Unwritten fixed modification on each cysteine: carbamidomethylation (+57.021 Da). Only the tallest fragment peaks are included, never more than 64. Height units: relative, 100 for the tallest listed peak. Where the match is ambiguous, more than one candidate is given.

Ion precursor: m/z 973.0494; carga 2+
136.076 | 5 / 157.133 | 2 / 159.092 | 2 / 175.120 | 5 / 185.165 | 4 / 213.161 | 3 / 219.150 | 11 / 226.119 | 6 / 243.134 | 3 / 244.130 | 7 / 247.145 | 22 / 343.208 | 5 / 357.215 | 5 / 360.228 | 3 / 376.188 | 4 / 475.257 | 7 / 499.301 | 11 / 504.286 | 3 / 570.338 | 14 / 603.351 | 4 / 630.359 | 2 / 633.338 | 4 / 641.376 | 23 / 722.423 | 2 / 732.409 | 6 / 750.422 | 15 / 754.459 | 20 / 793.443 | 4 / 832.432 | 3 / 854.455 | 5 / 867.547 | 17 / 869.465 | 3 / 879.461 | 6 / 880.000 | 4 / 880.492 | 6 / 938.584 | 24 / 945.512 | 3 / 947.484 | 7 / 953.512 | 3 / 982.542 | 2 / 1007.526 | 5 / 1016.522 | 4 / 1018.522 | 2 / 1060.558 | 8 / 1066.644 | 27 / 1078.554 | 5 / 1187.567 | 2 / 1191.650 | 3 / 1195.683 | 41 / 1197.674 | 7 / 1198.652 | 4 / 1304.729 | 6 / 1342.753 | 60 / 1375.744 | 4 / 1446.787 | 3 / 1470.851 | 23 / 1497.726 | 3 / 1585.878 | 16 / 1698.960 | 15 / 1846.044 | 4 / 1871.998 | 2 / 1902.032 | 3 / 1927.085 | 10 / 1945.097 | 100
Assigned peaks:
a2 219.150
internal DK 244.130
b2 247.145
y3 343.208
internal LDK 357.215
b3 360.228
internal FLD 376.188
b4 475.257
y5 499.301
internal FLDK 504.286
y6 570.338
b5 603.351
y7 641.376
a6 722.423
b6-H2O 732.409
b6 750.422
y8 754.459
y15 2+ 793.443
y9 867.547
b7 879.461
b16 2+ 880.000
y10 938.584
b8 1007.526
b9-H2O 1060.558
y11 1066.644
b9 1078.554
b10 1191.650
y12 1195.683
b11 1304.729
y13 1342.753
y14 1470.851
y15 1585.878
y16 1698.960
y17 1846.044
p 1945.097
Plausible peptides:
  VFLDKFEQALLAAGVRPA (almost certain)
Modified residues: none
Chemical formula: C91H145N23O24
Explained intensity: 82%
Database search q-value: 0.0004

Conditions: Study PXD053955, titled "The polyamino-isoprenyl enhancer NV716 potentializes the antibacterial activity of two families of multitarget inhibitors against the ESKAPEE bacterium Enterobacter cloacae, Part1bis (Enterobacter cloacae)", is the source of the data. The sample originates from Enterobacter cloacae. Sample details: strain: ATCC 23355; material: cell lysate; extract: streptavidin enrichment of click-labelled proteins. Enzyme: trypsin. The spectra were recorded on Q Exactive Plus. Fragment m/z values are singly charged equivalents where a charge could be assigned, and as recorded otherwise.